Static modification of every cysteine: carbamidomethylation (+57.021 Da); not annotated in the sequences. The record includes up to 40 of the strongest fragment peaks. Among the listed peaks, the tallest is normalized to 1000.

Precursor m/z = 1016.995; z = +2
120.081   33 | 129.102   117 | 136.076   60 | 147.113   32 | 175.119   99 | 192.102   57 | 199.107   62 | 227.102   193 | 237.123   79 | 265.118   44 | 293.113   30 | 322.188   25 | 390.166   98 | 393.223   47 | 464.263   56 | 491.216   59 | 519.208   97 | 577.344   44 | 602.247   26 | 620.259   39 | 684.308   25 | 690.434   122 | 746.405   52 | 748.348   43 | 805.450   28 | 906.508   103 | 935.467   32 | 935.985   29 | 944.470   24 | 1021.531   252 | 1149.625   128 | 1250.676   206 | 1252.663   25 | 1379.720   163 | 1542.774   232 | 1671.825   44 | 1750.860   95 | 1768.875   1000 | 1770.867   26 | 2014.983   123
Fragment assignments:
imm. F	120.081
imm. Y	136.076
y(1)	175.119
TP internal	199.107
PE internal	227.102
a(2)	237.123
b(2)	265.118
EY internal	293.113
y(2)	322.188
PEY internal	390.166
y(3)	393.223
y(4)	464.263
b(4)	491.216
PEYE internal	519.208
y(5)	577.344
PEYET internal	620.259
y(6)	690.434
PEYETK internal	748.348
y(7)	805.450
y(8)	906.508
y(16)^2	935.467
y(9)	1021.531
y(10)	1149.625
y(11)	1250.676
y(12)	1379.720
y(13)	1542.774
y(14)	1671.825
y(15)-18	1750.860
y(15)	1768.875
Possible identities:
* YTPEYETKDTDILAAFR, 99%
Modified residues: none
Formula: C92H137N21O31
Calculated monoisotopic mass: 2031.9789 Da
Matched intensity: 87%
Bonds covered: 16 of 16
Cleavage: one end was not made by the enzyme
Order taken from the database: none

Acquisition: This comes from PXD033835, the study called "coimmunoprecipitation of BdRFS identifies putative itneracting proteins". The sample analysed here came from Brachypodium distachyon. Peptides were produced with trypsin as the protease. For these measurements the instrument was Q Exactive HF. Charge deconvolution was applied to those fragments whose charge was readable.